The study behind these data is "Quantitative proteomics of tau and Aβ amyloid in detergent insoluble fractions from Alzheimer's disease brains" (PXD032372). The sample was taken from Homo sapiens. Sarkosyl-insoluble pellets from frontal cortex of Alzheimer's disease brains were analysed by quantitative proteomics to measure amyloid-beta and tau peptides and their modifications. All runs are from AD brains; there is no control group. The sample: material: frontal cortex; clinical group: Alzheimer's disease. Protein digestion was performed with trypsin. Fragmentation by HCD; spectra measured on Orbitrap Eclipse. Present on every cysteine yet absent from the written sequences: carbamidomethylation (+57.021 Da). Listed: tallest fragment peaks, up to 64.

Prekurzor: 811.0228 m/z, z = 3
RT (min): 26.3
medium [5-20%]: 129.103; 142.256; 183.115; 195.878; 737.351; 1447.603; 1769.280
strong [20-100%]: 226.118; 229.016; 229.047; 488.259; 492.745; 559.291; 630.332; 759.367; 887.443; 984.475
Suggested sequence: SGSDSESKPDQEAEPQEAAGAQGR, 90%
Calculated mass: 2430.0531 Da
Bonds covered: 6 of 23
Protein: Band 4.1-like protein 3 (EPB41L3, Q9Y2J2)
Residues: 5-28
Neutral mass: 2430.047 Da
Cleavage: one end was not made by the enzyme
Assigned peaks:
* 226.118 = internal PQ
* 488.259 = y5
* 492.745 = y10(2+)
* 559.291 = y6
* 630.332 = y7
* 759.367 = y8
* 887.443 = y9
* 984.475 = y10
* 1447.603 = b14